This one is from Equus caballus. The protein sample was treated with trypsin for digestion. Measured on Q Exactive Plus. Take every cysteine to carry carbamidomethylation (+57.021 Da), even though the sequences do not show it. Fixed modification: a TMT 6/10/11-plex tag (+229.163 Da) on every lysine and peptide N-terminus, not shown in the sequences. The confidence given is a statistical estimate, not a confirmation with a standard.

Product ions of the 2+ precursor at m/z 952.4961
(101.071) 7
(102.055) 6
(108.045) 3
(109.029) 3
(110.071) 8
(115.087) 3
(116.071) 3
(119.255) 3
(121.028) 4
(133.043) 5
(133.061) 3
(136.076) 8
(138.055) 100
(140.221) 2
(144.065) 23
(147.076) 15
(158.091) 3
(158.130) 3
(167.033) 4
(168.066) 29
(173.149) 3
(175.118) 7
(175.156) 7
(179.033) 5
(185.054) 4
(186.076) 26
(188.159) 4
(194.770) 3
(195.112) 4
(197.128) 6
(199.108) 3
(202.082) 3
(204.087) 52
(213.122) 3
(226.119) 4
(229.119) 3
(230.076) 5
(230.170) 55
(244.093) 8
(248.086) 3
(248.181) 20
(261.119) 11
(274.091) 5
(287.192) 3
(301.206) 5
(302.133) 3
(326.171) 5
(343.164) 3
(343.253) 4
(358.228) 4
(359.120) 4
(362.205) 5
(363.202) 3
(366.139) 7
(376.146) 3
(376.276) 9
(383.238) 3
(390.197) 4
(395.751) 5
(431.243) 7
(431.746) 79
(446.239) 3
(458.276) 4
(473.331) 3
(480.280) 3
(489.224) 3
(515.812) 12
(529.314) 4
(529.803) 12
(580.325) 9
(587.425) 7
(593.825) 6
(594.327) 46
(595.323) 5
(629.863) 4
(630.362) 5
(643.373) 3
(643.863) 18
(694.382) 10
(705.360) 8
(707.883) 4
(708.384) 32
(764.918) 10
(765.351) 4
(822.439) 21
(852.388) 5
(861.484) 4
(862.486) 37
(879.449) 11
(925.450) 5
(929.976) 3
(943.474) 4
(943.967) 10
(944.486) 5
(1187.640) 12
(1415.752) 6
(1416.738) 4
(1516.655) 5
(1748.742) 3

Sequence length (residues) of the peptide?
Peptide length = 12 residues.

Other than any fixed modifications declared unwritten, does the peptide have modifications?
Negative.

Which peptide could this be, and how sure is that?
1. KCDPVEVELDNQ (confidence 99%)

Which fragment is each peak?
intact tag = 230.170; b6^2 = 594.327; b3 = 862.486; b8^2 = 708.384; b10^2 = 822.439; b7^2 = 643.863; y1 = 147.076; b6 = 1187.640; y2 = 261.119; b11^2 = 879.449; b9^2 = 764.918; y2-17 = 244.093; b1 = 587.425; Imm-Q = 101.071; b8 = 1415.752; Imm-E = 102.055; Imm-C(cam) = 133.043; int. PVE = 326.171; y3-17 = 359.120; y4 = 489.224; y3 = 376.146